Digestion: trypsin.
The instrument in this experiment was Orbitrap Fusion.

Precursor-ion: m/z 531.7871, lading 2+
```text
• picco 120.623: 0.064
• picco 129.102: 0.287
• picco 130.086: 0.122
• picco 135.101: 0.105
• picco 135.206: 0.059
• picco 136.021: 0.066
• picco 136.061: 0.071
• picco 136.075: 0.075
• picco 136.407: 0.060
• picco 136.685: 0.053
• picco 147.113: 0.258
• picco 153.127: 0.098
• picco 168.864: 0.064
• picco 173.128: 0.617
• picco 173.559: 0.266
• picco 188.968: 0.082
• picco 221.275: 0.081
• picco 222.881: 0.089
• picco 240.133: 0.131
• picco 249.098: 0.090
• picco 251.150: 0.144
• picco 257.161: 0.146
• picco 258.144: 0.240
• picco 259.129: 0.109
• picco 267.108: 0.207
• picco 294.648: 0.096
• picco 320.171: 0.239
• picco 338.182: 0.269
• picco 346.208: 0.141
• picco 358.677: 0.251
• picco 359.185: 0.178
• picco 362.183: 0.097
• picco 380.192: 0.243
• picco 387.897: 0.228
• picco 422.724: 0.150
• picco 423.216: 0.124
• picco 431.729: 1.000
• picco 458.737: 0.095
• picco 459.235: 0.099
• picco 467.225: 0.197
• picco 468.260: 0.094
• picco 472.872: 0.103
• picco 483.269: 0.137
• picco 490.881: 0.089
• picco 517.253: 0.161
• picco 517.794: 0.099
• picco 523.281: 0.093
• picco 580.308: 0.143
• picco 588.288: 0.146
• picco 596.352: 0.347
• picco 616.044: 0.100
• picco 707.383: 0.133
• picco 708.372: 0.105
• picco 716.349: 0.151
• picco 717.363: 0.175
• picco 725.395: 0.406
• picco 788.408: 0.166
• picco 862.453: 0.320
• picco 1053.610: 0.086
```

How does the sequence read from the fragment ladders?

The neutral mass is 1061.560 Da for the 2+ precursor at m/z 531.7871.

y ions read from the C-terminal end; the starting point is water plus a proton (19.018):
y1 147.113: +128.095 = K
y3 346.208: +199.095 = a mass that would fit A + Q
y4 483.269: +137.061 = H
y5 596.352: +113.083 = L/I
y6 725.395: +129.043 = E
y7 862.453: +137.058 = H
Gap between the last y ion and the whole peptide (MH+): 200.11 = a mass that would fit L/I + S, or T + V

For the b series, read from the N-terminus and start from a proton (1.007):
b ion 338.182: +337.175 = a gap, not read here
b ion 467.225: +129.043 = E
b ion 580.308: +113.083 = L/I
b ion 717.363: +137.055 = H
b ion 788.408: +71.045 = A
Subtracting water and the last b ion from MH+: 256.15 = a mass that would fit K + Q

Across the two ladders, b 788.408 to the complement of y 147.113: 128.05 = Q

Result: (200.11 Da)HELHAQK, incomplete where a mass is shown. Each L may be isoleucine.

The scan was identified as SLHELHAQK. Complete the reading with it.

- SL: calculated 200.116, observed 200.11
The whole peptide comes to 1061.562 Da, against 1061.560 measured.

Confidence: almost certain, 99%
Assignments: 129.102 [y1-H2O+] | 130.086 [y1-NH3+] | 147.113 [y1+] | 173.128 [a2+] | 249.098 [internal HE-H2O] | 251.150 [internal LH] | 257.161 [y2-H2O+] | 258.144 [y2-NH3+] | 267.108 [internal HE] | 320.171 [b3-H2O+] | 338.182 [b3+] | 346.208 [y3+] | 359.185 [b6++] | 362.183 [internal LHE-H2O] | 380.192 [internal LHE] | 422.724 [y7-H2O++] | 423.216 [y7-NH3++] | 431.729 [y7++] | 458.737 [b8++] | 459.235 [b8++ 13C] | 467.225 [b4+] | 483.269 [y4+] | 517.253 [internal HELH] | 523.281 [prec-NH3++] | 580.308 [b5+] | 596.352 [y5+] | 707.383 [y6-H2O+] | 708.372 [y6-NH3+] | 717.363 [b6+] | 725.395 [y6+] | 788.408 [b7+] | 862.453 [y7+]